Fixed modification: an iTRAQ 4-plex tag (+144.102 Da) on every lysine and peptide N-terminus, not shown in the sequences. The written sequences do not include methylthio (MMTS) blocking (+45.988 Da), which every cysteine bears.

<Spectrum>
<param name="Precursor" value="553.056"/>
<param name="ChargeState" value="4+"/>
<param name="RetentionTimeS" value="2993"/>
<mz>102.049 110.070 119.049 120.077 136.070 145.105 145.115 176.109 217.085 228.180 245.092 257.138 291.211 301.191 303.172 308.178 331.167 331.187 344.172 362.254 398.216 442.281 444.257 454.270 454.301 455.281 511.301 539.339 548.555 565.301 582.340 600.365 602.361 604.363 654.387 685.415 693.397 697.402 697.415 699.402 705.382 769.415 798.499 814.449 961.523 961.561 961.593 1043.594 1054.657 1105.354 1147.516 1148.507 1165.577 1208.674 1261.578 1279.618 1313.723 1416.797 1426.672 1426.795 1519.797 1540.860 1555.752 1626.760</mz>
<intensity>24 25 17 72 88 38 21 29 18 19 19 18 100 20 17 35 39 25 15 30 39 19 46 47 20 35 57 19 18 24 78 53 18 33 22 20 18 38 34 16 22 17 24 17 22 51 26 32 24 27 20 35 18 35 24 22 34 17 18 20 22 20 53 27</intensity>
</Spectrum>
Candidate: GEIPELKEELNSQYK (99%)
Molecular formula: C90[13C]9H161N22[15N]3O31 | Calculated mass: 2208.2003 Da | Share of listed intensity explained: 25% | Bond coverage: 8 of 14 | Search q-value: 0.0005 | Observed mass: 2208.195 Da | Residues whose order the peaks leave open: G1-E2, P4-E9
Annotated peaks: 291.211: y_1; 303.172: a_2; 331.167: b_2; 444.257: b_3; 454.270: y_2; 548.555: precursor-H2O++++; 565.301: y_3-NH3; 582.340: y_3; 705.382: b_10-NH3++; 814.449: b_12++; 1313.723: b_9; 1426.795: b_10; 1540.860: b_11

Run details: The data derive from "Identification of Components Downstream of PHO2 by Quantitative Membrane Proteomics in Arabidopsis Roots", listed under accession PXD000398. The sample material stems from Arabidopsis thaliana. The sample: material: root; fraction: SCX fraction 48. enzyme=trypsin. Analysis was carried out on TripleTOF 5600.